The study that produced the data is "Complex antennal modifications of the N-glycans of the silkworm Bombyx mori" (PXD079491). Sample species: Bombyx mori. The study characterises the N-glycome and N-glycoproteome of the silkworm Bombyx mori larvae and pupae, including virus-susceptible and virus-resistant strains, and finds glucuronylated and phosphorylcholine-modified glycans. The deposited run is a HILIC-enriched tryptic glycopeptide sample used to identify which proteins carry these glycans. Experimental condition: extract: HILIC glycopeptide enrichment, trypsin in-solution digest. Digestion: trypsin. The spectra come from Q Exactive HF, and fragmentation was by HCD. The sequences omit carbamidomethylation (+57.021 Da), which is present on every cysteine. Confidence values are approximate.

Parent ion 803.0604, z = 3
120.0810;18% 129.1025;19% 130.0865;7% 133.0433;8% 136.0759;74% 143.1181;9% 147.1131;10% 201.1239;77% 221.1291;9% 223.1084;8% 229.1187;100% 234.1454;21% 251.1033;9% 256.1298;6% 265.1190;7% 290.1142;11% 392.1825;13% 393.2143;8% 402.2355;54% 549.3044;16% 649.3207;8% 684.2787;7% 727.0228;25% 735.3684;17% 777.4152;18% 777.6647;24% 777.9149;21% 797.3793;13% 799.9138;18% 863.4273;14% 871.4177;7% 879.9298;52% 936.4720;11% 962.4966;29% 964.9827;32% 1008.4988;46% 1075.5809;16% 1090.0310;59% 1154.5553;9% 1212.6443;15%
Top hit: VEYSGICGTDLHIVQGEFPASK (confidence 0.99)
PTMs: only the fixed ones
Elemental formula: C106H163N27O35S
Calculated mass: 2406.1526 Da
Mass error: +2.8 ppm
Bond coverage: 16 of 21
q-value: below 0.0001
Peak annotations: 120.0810: immonium F, 129.1025: y(1)-H2O, 130.0865: y(1)-NH3, 133.0433: immonium C(cam), 136.0759: immonium Y, 147.1131: y(1), 201.1239: a(2), 223.1084: internal-YS-CO, 229.1187: b(2), 234.1454: y(2), 251.1033: internal-YS, 256.1298: internal-PAS, 392.1825: b(3), 402.2355: y(4), 549.3044: y(5), 649.3207: b(6), 727.0228: y(20)+++, 735.3684: y(7), 797.3793: prec-NH3+++, 799.9138: y(15)++, 863.4273: y(8), 871.4177: y(16)-NH3++, 879.9298: y(16)++, 936.4720: y(17)++, 962.4966: y(9), 964.9827: y(18)++, 1008.4988: y(19)++, 1075.5809: y(10), 1090.0310: y(20)++, 1154.5553: y(21)++, 1212.6443: y(11)